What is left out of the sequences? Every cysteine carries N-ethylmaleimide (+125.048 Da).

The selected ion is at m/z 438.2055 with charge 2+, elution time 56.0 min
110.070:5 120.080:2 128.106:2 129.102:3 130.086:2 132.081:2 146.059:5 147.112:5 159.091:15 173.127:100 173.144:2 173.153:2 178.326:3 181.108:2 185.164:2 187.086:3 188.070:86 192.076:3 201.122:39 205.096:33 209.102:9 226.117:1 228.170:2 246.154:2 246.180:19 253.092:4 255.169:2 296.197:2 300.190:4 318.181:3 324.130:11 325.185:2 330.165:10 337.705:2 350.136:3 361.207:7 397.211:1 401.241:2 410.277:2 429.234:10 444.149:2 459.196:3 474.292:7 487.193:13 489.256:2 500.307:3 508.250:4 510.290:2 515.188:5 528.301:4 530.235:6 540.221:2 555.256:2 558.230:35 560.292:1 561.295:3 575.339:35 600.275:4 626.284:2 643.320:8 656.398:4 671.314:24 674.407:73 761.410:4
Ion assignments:
- 205.096: y1
- 318.181: y2
- 209.102: b2
- 324.130: b3
- 487.193: b4
- 558.230: b5
- 671.314: b6
- 187.086: y1-H2O
- 540.221: b5-H2O
- 181.108: a2
- 459.196: a4
- 530.235: a5
- 643.320: a6
- 350.136: internal DYA
- 110.070: imm(H)
- 159.091: imm(W)
Ranked matches:
* AHDYALW (highly likely)
Molecular formula: C42H54N10O11
Mass error: -1.0 ppm
Termini: one end was not made by the enzyme
Residues whose order the peaks leave open: A1-H2

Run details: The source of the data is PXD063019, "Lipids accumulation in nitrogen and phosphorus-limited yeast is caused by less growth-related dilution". The study's record names Yarrowia lipolytica and Rhodotorula toruloides. Recorded for this sample: strain: IFO0880; material: cells; method: label-free data-dependent acquisition, Orbitrap Fusion Lumos. The protease used was trypsin. The spectra were recorded with HCD fragmentation.